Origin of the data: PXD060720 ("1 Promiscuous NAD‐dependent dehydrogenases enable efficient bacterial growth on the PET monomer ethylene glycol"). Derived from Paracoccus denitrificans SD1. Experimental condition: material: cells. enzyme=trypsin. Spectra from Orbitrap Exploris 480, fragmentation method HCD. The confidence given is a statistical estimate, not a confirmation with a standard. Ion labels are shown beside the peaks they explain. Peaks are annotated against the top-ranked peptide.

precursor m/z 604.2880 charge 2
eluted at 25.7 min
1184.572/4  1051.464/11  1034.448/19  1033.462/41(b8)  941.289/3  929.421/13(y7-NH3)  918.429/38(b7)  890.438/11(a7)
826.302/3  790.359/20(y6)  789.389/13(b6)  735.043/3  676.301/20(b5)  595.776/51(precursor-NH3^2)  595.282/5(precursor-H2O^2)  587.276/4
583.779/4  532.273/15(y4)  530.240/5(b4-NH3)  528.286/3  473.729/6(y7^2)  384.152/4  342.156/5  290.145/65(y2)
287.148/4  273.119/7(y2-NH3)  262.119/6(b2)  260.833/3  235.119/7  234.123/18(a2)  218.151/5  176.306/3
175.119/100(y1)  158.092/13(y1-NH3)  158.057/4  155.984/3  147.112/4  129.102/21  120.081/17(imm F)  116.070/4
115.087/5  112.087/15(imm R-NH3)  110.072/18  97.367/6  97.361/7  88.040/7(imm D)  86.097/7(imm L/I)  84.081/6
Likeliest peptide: NFREEIEDR
Reliability: very high
Monoisotopic mass: 1206.5629 Da | Matched intensity: 75% | Cleavages seen: 6 of 8 | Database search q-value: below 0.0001 | From protein: NADH-quinone oxidoreductase chain 1 (nqo1, P29913) | Protein's organism: Paracoccus denitrificans